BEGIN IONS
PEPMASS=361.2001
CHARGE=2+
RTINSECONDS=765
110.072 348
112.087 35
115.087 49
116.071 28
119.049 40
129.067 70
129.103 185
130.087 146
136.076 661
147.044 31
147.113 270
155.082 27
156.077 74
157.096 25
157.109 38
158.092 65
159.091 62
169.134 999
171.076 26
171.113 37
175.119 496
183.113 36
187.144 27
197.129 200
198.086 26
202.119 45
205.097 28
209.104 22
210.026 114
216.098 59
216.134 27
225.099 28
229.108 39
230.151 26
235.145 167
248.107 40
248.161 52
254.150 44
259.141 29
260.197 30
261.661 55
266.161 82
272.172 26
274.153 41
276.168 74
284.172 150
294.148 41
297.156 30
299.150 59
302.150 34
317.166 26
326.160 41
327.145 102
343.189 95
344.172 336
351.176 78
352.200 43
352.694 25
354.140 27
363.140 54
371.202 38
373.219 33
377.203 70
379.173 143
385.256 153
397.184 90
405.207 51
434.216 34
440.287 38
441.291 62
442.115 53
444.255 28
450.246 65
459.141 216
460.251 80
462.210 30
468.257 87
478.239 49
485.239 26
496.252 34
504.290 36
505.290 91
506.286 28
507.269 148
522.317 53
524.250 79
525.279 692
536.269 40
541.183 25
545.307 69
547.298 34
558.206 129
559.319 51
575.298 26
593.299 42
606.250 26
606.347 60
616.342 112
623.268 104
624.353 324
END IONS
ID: PVGPSHK
Confidence: 0.90
Not ruled out: none found
Elemental formula: C32H52N10O9; Calculated monoisotopic mass: 720.3919 Da; Error: -8.6 ppm; Cleavages seen: 6 of 6; From protein: NADH dehydrogenase [ubiquinone] 1 alpha subcomplex subunit 7 (NDUFA7, O95182); Position in protein: 42-48; Species: Homo sapiens; Measured neutral mass: 720.386 Da
Fragment matches: {"a2": 169.134, "y5": 525.279, "imm. H": 110.072, "y6": 624.353, "y1": 147.113, "b2": 197.129, "y1-18": 129.103, "y2": 284.172, "y5-18": 507.269, "y1-17": 130.087, "internal GPSH": 379.173, "y4": 468.257, "y2-18": 266.161, "y4-18": 450.246, "b3": 254.150, "p-18^2+": 352.200, "y3": 371.202, "a6": 547.298, "b6": 575.298, "p-17^2+": 352.694}

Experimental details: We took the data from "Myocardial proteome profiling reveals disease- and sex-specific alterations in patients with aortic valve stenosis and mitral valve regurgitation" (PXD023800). Material from Homo sapiens was analysed. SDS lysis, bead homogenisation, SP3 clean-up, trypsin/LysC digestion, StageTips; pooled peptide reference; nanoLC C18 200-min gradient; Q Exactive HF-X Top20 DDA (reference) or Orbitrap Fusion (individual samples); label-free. Digested with trypsin. Spectra were acquired by HCD fragmentation.